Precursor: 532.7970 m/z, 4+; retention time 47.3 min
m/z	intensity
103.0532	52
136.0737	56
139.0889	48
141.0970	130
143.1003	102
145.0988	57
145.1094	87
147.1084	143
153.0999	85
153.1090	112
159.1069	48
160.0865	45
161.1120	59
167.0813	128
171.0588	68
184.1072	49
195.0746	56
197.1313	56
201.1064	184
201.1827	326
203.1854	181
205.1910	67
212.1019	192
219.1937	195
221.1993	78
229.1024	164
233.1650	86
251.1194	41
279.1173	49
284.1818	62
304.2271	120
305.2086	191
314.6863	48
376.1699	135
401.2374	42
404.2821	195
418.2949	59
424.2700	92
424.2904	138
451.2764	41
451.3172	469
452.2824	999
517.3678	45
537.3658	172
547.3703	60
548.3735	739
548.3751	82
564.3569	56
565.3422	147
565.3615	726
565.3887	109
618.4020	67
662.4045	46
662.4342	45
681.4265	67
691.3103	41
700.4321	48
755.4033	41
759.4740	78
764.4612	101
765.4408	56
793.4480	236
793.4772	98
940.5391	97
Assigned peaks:
m/z 451.3172: y(1)
m/z 548.3735: y(2)
m/z 662.4045: y(3)
m/z 759.4740: y(4)
m/z 452.2824: b(1)
m/z 565.3615: b(2)
m/z 793.4480: b(4)
m/z 940.5391: b(5)
m/z 424.2904: a(1)
m/z 537.3658: a(2)
m/z 184.1072: int NP-CO
m/z 201.1064: int PM-CO
m/z 212.1019: int NP
m/z 229.1024: int PM
m/z 251.1194: int MF-CO
m/z 279.1173: int MF
m/z 376.1699: int PMF
m/z 691.3103: int PMFLSD
Potential peptides:
#1 [iTRAQ8plex]-FLPMFLSDNPNPK[iTRAQ8plex]: secure, 99%
Bonds covered: 8 of 12; Precursor neutral mass: 2127.159 Da; Order not fixed by the main ion series: P3-M4, L6-N9

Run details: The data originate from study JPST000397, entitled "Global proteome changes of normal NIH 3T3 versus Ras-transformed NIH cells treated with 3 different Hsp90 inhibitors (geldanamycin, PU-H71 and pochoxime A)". The sample analysed here came from Mus musculus. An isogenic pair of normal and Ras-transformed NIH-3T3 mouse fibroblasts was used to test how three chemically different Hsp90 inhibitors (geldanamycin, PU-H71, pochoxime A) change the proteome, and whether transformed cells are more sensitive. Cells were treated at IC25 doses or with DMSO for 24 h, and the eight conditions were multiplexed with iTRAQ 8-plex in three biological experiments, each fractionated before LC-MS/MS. Conditions of this sample: material: cultured fibroblast cells; time: 24 h treatment; medium: DMEM with 10% fetal bovine serum; mixed in run: normal NIH-3T3 and Ras-transformed NIH-3T3 cells treated with vehicle (DMSO), geldanamycin, PU-H71 or pochoxime A. Peptides were generated by digestion with trypsin. Acquisition instrument: TripleTOF 5600.